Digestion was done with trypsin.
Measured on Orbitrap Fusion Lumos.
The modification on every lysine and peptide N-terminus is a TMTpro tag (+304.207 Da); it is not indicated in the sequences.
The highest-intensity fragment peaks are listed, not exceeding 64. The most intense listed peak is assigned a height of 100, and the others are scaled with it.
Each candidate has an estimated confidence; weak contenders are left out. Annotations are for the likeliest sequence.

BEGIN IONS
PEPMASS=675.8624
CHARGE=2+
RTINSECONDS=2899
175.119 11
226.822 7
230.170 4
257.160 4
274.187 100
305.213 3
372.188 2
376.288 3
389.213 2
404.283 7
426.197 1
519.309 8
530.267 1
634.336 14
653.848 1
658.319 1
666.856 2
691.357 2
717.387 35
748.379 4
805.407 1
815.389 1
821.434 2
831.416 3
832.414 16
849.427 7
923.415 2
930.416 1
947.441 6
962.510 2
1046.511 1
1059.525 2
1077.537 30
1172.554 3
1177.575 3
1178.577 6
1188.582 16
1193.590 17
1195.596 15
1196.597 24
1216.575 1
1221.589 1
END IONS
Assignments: y1+ +R 175.119, y2+ +V 274.187, y3+ +D 389.213, y7+ 717.387, y8+ +D 832.414, y9+ +D 947.441, b1+ +V 404.283, b2+ +D 519.309, b3+ +D 634.336, b4+ +G 691.357, b5+ +G 748.379, b6+ +T 849.427, b7+ +L 962.510, b8+ +D 1077.537, y2-NH3+ 257.160, y3-NH3+ 372.188, y8-NH3+ 815.389, y9-NH3+ 930.416, b6-H2O+ 831.416, b8-H2O+ 1059.525, a1+ 376.288, a6+ 821.434, p-H2O++ 666.856, tag ion 305.213
Call: VDDGGTLDVR - 99%
Chemical formula: C50[13C]7H96N14[15N]2O21; Theoretical neutral mass: 1349.7111 Da; Explained intensity: 71%; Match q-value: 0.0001; Observed mass: 1349.710 Da; Order not shown by the fragments: none